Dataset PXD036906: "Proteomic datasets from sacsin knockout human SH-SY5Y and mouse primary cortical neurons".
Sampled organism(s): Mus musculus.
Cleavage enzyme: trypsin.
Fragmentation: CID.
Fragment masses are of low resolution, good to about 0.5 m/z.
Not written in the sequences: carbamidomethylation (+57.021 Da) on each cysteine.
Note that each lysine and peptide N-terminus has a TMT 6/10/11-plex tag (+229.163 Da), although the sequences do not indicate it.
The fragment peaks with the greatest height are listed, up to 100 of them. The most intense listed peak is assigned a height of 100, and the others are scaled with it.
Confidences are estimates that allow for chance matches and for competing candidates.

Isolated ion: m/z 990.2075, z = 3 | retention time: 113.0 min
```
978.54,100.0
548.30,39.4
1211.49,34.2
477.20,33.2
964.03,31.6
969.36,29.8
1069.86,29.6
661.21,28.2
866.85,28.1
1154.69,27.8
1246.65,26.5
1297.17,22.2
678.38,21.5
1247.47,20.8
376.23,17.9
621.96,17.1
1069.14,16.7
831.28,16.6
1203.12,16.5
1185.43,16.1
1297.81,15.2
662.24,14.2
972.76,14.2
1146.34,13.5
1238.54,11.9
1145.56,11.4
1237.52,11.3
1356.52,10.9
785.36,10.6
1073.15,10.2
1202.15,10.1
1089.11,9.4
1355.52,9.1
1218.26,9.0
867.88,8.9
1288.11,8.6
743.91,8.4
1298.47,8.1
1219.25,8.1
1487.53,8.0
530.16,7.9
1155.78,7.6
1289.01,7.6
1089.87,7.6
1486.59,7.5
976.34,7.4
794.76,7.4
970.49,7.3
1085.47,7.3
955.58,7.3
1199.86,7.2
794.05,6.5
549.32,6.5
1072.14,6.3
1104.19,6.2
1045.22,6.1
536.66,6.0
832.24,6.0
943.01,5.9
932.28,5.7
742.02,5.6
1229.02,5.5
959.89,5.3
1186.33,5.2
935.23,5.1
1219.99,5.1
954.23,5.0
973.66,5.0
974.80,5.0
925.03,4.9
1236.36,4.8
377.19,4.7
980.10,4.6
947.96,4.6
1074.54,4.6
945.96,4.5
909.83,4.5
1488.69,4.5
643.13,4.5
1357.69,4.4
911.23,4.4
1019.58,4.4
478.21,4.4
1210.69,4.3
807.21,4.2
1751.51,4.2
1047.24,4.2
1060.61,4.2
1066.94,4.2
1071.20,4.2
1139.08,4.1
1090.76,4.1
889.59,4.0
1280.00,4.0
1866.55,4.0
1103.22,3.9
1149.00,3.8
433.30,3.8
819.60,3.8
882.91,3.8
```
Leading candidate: AVSTQNLELGLMTYDGNTGLLATK [firm]
Modified residues: only the fixed ones; Theoretical neutral mass: 2967.5993 Da; Error: +0.5 ppm; Explained intensity: 47%; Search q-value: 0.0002; Precursor neutral mass: 2967.601 Da; Stretches of unproven order: A1-L9, T13-T18, G19-L20
Matched peaks:
  376.23 y1 +K
  477.20 y2 +T
  548.30 y3 +A
  661.21 y4 +L
  831.28 y6 +GL
  742.02 y12^2+
  807.21 y13^2+ +M
  1185.43 b9
  621.96 b10^2+ +G
  1355.52 b11 +L
  678.38 b11^2+
  1486.59 b12 +M
  743.91 b12^2+
  1154.69 b20^2+
  1211.49 b21^2+ +L
  1246.65 b22^2+ +A
  1297.17 b23^2+ +T
  530.16 y3-H2O
  1085.47 y9-H2O
  785.36 b13-H2O^2+
  866.85 b14-H2O^2+
  1089.11 b19-H2O^2+
  1145.56 b20-H2O^2+
  1202.15 b21-H2O^2+
  1237.52 b22-H2O^2+
  1288.11 b23-H2O^2+
  1069.86 y18^2+ or b18^2+
  377.19 y1 isotope
  478.21 y2 isotope
  549.32 y3 isotope
  662.24 y4 isotope
  832.24 y6 isotope
  1186.33 b9 isotope
  1487.53 b12 isotope